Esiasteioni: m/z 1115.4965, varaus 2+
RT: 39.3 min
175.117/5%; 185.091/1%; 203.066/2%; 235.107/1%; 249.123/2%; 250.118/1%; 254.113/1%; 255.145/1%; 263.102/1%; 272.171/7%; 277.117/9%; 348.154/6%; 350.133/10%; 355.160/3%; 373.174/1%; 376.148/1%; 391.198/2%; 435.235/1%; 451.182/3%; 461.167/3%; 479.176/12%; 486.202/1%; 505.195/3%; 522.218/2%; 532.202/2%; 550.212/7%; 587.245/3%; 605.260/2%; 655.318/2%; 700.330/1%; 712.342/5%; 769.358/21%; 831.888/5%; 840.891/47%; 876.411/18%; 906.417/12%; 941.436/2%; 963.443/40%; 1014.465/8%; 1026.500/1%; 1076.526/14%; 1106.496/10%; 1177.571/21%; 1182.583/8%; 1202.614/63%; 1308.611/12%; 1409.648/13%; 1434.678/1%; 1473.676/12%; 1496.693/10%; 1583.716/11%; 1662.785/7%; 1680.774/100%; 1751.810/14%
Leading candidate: SDFEAPSSTMTIGHGGGYYPR
Assignment confidence: confident, 99%
Modified residues: none | Chemical formula: C97H140N26O33S | Share of listed intensity explained: 80% | Source protein: Nuclear speckle RNA-binding protein A (NSRA, A1A6K6) | Protein positions: 25-45 | Observed mass: 2228.978 Da | Residues the ladder does not order: S1-D2, G17-Y18
What each peak is:
175.117/5% (y_1); 185.091/1% (int PS); 203.066/2% (b_2); 235.107/1% (int DF-CO); 249.123/2% (int FE-CO); 250.118/1% (?); 254.113/1% (?); 255.145/1% (y_2-NH3); 263.102/1% (int DF); 272.171/7% (y_2); 277.117/9% (int FE); 348.154/6% (int FEA); 350.133/10% (b_3); 355.160/3% (?); 373.174/1% (int PSST); 376.148/1% (?); 391.198/2% (?); 435.235/1% (y_3); 451.182/3% (a_4); 461.167/3% (b_4-H2O); 479.176/12% (b_4); 486.202/1% (?); 505.195/3% (?); 522.218/2% (a_5); 532.202/2% (b_5-H2O); 550.212/7% (b_5); 587.245/3% (?); 605.260/2% (int PSSTMT); 655.318/2% (y_5); 700.330/1% (?); 712.342/5% (y_6); 769.358/21% (y_7); 831.888/5% (y_16-H2O++); 840.891/47% (y_16++); 876.411/18% (y_17++); 906.417/12% (y_8); 941.436/2% (?); 963.443/40% (y_9); 1014.465/8% (y_19++); 1026.500/1% (?); 1076.526/14% (y_10); 1106.496/10% (p-H2O++); 1177.571/21% (y_11); 1182.583/8% (?); 1202.614/63% (?); 1308.611/12% (y_12); 1409.648/13% (y_13); 1434.678/1% (?); 1473.676/12% (?); 1496.693/10% (y_14); 1583.716/11% (y_15); 1662.785/7% (?); 1680.774/100% (y_16); 1751.810/14% (y_17)

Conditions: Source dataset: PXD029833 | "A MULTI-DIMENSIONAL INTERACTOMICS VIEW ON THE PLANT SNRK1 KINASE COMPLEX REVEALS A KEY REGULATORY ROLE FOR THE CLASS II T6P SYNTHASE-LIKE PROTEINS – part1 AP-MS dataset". Organism(s): Arabidopsis thaliana. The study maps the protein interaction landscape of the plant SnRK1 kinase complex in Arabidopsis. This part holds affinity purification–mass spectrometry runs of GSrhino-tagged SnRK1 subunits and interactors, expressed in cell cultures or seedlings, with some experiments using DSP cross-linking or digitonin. The protease here was trypsin.